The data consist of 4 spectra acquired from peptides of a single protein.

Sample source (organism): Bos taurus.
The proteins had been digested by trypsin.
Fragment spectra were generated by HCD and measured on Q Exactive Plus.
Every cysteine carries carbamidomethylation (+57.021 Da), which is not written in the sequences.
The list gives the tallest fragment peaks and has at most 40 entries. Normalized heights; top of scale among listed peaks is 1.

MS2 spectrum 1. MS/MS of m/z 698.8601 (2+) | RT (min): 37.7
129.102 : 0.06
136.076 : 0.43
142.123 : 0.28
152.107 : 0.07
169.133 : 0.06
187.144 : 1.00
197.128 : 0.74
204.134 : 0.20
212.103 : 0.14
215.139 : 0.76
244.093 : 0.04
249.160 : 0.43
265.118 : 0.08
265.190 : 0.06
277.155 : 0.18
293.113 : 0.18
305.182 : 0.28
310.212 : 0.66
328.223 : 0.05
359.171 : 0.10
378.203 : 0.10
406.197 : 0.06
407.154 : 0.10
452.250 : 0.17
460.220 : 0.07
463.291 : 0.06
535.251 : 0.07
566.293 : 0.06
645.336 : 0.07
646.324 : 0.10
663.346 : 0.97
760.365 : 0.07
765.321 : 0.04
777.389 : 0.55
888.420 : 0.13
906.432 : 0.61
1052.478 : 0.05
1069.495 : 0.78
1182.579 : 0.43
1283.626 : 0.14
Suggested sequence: ITLYENPNFTGK (0.99)
Labelled peaks:
- y1-18, 129.102
- Imm-Y, 136.076
- a2, 187.144
- b2-18, 197.128
- y2, 204.134
- NP internal, 212.103
- b2, 215.139
- EN internal, 244.093
- LY-28 internal, 249.160
- YE-28 internal, 265.118
- LY internal, 277.155
- YE internal, 293.113
- y3, 305.182
- b3-18, 310.212
- b3, 328.223
- PNF internal, 359.171
- TLY internal, 378.203
- LYE internal, 406.197
- YEN internal, 407.154
- y4, 452.250
- PNFT internal, 460.220
- y9^2, 535.251
- y5, 566.293
- y6-18, 645.336
- y6-17, 646.324
- y6, 663.346
- y7-17, 760.365
- y7, 777.389
- y8-18, 888.420
- y8, 906.432
- y9, 1069.495
- y10, 1182.579
- y11, 1283.626

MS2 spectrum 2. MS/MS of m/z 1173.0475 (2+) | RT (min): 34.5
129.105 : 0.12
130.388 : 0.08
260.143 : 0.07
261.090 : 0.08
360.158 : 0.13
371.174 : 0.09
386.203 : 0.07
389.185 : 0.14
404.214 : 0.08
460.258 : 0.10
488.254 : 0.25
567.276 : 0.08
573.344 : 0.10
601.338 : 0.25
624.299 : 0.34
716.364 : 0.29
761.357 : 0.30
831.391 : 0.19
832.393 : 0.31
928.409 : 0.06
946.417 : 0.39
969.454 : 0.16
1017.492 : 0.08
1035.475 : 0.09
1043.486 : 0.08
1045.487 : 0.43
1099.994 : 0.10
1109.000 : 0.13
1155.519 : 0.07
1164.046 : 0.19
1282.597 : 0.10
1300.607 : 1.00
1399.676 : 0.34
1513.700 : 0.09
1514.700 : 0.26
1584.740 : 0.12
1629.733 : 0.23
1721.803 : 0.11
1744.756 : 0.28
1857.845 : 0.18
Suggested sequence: KMEVIDDDVPSFHAHGYQEK (0.99)
Labelled peaks:
- b2, 260.143
- ME internal, 261.090
- MEV internal, 360.158
- b3-18, 371.174
- y3-18, 386.203
- b3, 389.185
- y3, 404.214
- a4, 460.258
- b4, 488.254
- y4, 567.276
- a5, 573.344
- b5, 601.338
- y5, 624.299
- b6, 716.364
- y6, 761.357
- b7, 831.391
- y7, 832.393
- b8-18, 928.409
- b8, 946.417
- y8, 969.454
- a9, 1017.492
- b18^2, 1035.475
- y18^2, 1043.486
- b9, 1045.487
- b19^2, 1099.994
- y19^2, 1109.000
- prec-18^2, 1164.046
- y11-18, 1282.597
- y11, 1300.607
- y12, 1399.676
- b13, 1513.700
- y13, 1514.700
- b14, 1584.740
- y14, 1629.733
- b15, 1721.803
- y15, 1744.756
- y16, 1857.845

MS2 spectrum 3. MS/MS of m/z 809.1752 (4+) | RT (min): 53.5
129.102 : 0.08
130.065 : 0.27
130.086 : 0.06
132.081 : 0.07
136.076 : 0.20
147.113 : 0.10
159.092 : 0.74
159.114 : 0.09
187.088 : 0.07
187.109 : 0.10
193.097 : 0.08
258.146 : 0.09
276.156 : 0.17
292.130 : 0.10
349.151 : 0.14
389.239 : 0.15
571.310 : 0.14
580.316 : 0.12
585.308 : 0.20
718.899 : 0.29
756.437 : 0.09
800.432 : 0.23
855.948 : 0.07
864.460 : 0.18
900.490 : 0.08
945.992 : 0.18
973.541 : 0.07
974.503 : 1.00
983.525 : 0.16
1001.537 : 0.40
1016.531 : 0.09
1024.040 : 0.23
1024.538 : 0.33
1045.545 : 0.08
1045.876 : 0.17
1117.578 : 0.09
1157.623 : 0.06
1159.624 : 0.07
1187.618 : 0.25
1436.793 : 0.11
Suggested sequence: VSSVRVQSGTWVGYQYPGYRGLQYLLEK (0.99)
Labelled peaks:
- y1-18, 129.102
- y1-17, 130.086
- Imm-Y, 136.076
- y1, 147.113
- Imm-W, 159.092
- a2, 159.114
- b2, 187.109
- y2-18, 258.146
- y2, 276.156
- YQ internal, 292.130
- GYQ internal, 349.151
- y3, 389.239
- b11-18^2, 585.308
- y12^2, 718.899
- b7, 756.437
- y13^2, 800.432
- y14-17^2, 855.948
- y14^2, 864.460
- b9, 900.490
- y15^2, 945.992
- a10, 973.541
- y16^2, 974.503
- b10-18, 983.525
- b10, 1001.537
- y26^3, 1016.531
- y17^2, 1024.040
- y17^2 isotope, 1024.538
- y27^3, 1045.545
- y27^3 isotope, 1045.876
- a11, 1159.624
- b11, 1187.618
- y12, 1436.793

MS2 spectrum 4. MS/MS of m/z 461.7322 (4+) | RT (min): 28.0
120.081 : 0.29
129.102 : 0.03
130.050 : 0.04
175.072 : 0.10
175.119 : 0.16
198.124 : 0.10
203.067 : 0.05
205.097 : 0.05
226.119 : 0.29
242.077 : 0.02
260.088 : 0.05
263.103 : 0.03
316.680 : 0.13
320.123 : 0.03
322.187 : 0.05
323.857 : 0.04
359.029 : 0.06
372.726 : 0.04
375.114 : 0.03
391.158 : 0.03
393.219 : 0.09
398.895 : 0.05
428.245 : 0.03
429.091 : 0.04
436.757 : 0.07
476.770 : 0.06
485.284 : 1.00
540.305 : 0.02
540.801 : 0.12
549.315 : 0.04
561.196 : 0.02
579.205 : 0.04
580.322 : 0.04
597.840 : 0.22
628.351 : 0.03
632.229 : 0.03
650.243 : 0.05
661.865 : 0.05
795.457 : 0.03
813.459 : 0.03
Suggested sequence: DSGDFGAPQPQVQSVRR (0.99)
Labelled peaks:
- Imm-F, 120.081
- a2, 175.072
- y1, 175.119
- PQ-28 internal, 198.124
- b2, 203.067
- FG internal, 205.097
- PQ internal, 226.119
- b3-18, 242.077
- b3, 260.088
- DF internal, 263.103
- GDF internal, 320.123
- y8^3, 323.857
- y6^2, 372.726
- b4, 375.114
- DFGA internal, 391.158
- y10^3, 398.895
- y7-17^2, 428.245
- y7^2, 436.757
- y8-17^2, 476.770
- y8^2, 485.284
- y9-18^2, 540.305
- y9-17^2, 540.801
- y9^2, 549.315
- b6-18, 561.196
- b6, 579.205
- y10^2, 597.840
- y5-17, 628.351
- b7-18, 632.229
- b7, 650.243
- y12^2, 661.865

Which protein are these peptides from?
Beta-crystallin B2 (CRYBB2, P02522).

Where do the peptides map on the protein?
ITLYENPNFTGK (109-120), KMEVIDDDVPSFHAHGYQEK (121-140), VSSVRVQSGTWVGYQYPGYRGLQYLLEK (141-168), DSGDFGAPQPQVQSVRR (173-189).

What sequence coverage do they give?
Sequence coverage is 38% (77 of 205 residues).